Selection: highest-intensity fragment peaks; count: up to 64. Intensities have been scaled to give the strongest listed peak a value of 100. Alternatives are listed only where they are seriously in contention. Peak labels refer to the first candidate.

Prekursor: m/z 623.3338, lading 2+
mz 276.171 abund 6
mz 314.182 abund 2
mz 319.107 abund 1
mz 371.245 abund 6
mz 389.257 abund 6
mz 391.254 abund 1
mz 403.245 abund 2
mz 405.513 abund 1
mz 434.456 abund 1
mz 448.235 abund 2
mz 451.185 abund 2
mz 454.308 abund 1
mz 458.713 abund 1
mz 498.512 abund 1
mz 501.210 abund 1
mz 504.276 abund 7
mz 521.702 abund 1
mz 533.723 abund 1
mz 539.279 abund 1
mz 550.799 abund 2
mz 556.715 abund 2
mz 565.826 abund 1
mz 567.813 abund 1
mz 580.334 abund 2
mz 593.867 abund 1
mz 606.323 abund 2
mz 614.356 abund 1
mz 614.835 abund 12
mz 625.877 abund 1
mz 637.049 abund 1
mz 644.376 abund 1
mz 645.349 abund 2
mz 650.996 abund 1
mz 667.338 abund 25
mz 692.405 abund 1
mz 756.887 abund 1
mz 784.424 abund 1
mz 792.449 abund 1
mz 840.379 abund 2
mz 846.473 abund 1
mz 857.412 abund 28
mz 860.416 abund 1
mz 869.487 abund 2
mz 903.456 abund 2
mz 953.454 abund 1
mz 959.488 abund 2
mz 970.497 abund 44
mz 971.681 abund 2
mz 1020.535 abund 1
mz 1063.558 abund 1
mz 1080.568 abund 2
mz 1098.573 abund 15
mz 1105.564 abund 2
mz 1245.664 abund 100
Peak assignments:
y4 504.28
y5 +Y 667.34
y6 +W(+3.99) 857.41
y7 +L 970.50
b2 +FK 276.17
b3 +L 389.26
y6-NH3 840.38
b3-H2O 371.25
parent 1245.66
Sequence: FKLW(+3.99)YTLDR - strong
Precursor error: -1.9 ppm
Intensity explained: 72%
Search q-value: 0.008
Protein match: NADH-cytochrome b5 reductase 3 (CYB5R3, P00387)
Species: Homo sapiens

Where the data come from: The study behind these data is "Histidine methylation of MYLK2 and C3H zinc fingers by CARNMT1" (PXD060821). Species in the dataset: Caenorhabditis elegans and Homo sapiens. Recorded for this sample: strain: Flp-In T-REx 293 (HEK293-derived). enzyme=trypsin. Which instrument? timsTOF Pro.